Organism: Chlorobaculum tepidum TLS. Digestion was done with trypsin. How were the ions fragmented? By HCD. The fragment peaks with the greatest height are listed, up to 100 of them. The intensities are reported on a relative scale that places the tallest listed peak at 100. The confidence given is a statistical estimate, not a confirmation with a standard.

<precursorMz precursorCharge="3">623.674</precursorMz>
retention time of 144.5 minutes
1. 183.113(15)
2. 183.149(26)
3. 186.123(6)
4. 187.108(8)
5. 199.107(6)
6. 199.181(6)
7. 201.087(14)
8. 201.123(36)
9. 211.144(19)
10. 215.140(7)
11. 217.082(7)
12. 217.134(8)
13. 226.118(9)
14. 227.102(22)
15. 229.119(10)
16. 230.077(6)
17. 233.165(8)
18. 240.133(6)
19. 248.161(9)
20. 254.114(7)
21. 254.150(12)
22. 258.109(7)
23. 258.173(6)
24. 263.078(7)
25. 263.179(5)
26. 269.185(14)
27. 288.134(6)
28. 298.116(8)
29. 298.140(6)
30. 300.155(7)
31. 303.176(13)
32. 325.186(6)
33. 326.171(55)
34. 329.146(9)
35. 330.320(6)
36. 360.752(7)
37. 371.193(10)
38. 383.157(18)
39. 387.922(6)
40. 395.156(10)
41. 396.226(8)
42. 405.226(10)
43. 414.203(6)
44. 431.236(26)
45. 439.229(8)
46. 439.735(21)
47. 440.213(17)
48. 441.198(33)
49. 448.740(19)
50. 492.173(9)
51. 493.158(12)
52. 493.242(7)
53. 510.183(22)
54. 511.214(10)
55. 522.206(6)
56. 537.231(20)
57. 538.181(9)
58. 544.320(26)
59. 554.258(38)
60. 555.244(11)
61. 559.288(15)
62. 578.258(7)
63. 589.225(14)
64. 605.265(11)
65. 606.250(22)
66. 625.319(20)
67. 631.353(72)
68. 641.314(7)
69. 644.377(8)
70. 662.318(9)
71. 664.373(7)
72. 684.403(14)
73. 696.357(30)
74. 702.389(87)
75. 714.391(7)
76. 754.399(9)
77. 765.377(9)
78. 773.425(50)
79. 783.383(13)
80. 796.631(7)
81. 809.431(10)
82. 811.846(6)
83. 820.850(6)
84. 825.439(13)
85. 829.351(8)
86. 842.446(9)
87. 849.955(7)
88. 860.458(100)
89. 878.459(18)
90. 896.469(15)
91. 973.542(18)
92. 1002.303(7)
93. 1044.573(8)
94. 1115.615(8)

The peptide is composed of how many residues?
It has 18 residues.

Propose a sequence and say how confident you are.
LSPEVDIAALSAASLQQR (0.99)

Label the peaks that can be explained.
  183.113 b2-H2O
  201.123 b2
  300.155 int(DIA)
  303.176 y2
  326.171 int(PEV)
  371.193 int(DIAA)
  431.236 y3
  441.198 int(PEVD)
  544.320 y4
  625.319 int(PEVDIA)
  631.353 y5
  641.314 b6
  702.389 y6
  754.399 b7
  773.425 y7
  825.439 b8
  842.446 y8-H2O
  860.458 y8
  878.459 y17 2+
  896.469 b9
  973.542 y9
  1044.573 y10
  1115.615 y11

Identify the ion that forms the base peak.
The identity of the m/z 860.458 peak is y8: the last 8 residues (SAASLQQR), charge 1+.